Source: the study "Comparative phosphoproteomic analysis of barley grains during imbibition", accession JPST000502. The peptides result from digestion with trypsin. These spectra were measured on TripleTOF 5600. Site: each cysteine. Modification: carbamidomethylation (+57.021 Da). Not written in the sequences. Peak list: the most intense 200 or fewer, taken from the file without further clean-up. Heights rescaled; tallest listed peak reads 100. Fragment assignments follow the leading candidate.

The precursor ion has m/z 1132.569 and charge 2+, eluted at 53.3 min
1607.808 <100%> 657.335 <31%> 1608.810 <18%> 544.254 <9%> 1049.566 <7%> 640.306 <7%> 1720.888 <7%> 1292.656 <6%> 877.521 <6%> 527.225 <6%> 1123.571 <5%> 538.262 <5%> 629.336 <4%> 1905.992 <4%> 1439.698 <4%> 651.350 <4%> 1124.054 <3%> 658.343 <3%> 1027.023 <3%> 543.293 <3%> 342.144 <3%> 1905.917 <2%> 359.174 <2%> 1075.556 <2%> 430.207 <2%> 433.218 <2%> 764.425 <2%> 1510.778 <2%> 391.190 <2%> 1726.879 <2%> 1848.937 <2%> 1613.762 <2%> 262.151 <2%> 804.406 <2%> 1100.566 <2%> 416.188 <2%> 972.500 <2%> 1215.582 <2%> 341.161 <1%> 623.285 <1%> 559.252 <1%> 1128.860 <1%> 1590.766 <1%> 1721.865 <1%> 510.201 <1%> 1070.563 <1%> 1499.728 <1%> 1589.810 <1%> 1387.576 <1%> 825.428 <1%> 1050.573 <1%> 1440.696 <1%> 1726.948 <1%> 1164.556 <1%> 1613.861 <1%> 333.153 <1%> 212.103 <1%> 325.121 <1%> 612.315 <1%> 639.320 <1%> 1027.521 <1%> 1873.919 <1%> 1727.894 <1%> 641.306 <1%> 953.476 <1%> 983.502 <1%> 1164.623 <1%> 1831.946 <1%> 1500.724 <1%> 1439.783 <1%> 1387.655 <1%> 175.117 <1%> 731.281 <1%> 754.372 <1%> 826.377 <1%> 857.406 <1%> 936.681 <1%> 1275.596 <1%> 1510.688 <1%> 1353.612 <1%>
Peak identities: y1 +R at 175.117, y2 +S at 262.151, y3 +E at 391.190, y4 +F at 538.262, y5 +L at 651.350, y6 +L at 764.425, y7 +L at 877.521, y9 +GD at 1049.566, y11 +QD at 1292.656, y12 +F at 1439.698, y13 +A at 1510.778, y14 +P at 1607.808, y14 2+ at 804.406, y15 +I at 1720.888, y16 +Q at 1848.937, y17 +G at 1905.992, y17 2+ at 953.476, y18 2+ +F at 1027.023, y19 2+ +P at 1075.556, b2 +NP at 212.103, b3 +F at 359.174, b4 +G at 416.188, b5 +Q at 544.254, b6 +I at 657.335, b8 +PA at 825.428, b9 +F at 972.500, b10 +Q at 1100.566, b11 +D at 1215.582, b13 +GD at 1387.655, b16 +LLL at 1726.879, b17 +F at 1873.919, y14-H2O at 1589.810, y14-NH3 at 1590.766, y16-NH3 at 1831.946, b3-H2O at 341.161, b3-NH3 at 342.144, b5-NH3 at 527.225, b6-H2O at 639.320, b6-NH3 at 640.306, parent-H2O 2+ at 1123.571, parent-NH3 2+ at 1124.054, PFGQ internal at 430.207, PFGQI internal at 543.293, PAFQD internal at 559.252, b6-NH3 M+1 at 641.306, b6 M+1 at 658.343, y18 2+ M+1 at 1027.521, y9 M+1 at 1050.573, y12 M+1 at 1440.696, y14 M+1 at 1608.810, b16 M+1 at 1727.894
Candidate sequences:
  NPFGQIPAFQDGDLLLFESR - firm
Elemental formula: C104H154N26O31
Calculated monoisotopic mass: 2263.1273 Da
Share of listed intensity explained: 90%
Backbone bonds with an ion: 18 of 19
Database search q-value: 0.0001
Residues the ladder does not order: G12-D13